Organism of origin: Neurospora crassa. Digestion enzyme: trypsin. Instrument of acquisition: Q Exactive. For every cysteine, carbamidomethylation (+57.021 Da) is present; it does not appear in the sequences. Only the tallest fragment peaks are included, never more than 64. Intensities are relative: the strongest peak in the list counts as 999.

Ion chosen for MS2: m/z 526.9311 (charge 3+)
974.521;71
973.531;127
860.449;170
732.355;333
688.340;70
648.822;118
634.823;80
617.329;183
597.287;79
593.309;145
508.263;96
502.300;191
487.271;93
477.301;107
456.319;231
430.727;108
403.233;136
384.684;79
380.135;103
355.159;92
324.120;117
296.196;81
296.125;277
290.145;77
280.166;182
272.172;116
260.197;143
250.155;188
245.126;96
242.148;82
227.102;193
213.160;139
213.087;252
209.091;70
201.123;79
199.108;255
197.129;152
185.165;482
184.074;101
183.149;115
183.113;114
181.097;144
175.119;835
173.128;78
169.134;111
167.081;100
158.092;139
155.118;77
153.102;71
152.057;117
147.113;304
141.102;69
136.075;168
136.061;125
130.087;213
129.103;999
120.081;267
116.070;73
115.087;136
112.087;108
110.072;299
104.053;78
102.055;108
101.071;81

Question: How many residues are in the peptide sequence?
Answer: The peptide is 13 residues long.

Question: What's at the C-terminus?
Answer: Arginine, i.e. R.

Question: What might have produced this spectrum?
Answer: LVT[+79.9663]PDIKDDVIDR
Match confidence: secure, 99%

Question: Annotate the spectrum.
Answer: imm. R-NH3 (112.087) | y1-NH3 (158.092) | y1 (175.119) | a2 (185.165) | b2 (213.160) | y2 (290.145) | b3-H3PO4 (296.196) | y3 (403.233) | y7^2+ (430.727) | y8^2+ (487.271) | y4 (502.300) | y10^2+ (593.309) | y5 (617.329) | y11-H3PO4^2+ (634.823) | y6 (732.355) | y7 (860.449) | y8 (973.531)